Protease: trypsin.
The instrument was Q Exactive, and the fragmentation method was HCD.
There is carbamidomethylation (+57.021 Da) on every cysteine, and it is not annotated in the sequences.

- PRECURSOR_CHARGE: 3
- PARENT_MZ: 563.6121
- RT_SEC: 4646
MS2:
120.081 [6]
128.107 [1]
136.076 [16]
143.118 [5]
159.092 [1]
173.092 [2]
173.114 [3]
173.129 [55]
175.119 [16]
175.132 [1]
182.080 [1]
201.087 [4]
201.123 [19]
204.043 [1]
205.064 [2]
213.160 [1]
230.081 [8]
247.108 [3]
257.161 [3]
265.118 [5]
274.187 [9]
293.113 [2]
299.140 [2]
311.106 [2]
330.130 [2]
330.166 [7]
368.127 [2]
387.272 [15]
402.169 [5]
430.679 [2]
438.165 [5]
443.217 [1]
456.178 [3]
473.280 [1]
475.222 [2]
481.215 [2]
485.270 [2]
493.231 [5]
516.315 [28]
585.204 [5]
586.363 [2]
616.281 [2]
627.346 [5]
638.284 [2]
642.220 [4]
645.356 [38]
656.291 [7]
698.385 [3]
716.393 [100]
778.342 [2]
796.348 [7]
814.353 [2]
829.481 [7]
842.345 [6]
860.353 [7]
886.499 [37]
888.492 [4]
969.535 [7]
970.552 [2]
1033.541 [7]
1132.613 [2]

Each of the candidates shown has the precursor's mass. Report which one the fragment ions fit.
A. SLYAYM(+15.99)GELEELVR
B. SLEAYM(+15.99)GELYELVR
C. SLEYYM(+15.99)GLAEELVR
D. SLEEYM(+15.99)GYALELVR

C.

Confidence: 0.99
Peak identities: immonium Y 136.076, internal AE-CO 173.092, a2 173.129, y1 175.119, internal AE 201.087, b2 201.123, internal M(+15.99)G 205.064, internal LV 213.160, y2-NH3 257.161, internal EY-CO 265.118, y2 274.187, internal EY 293.113, internal YM(+15.99) 311.106, internal AEE 330.130, b3 330.166, internal YM(+15.99)G 368.127, y3 387.272, internal EYY-H2O 438.165, internal EYY 456.178, b4-H2O 475.222, internal YM(+15.99)GL 481.215, b4 493.231, y4 516.315, y5-H2O 627.346, b5-H2O 638.284, y5 645.356, b5 656.291, y6-H2O 698.385, y6 716.393, b7-CH4SO 796.348, y7 829.481, b7-H2O 842.345, b7 860.353, y8 886.499, y9-CH4SO 969.535, y9 1033.541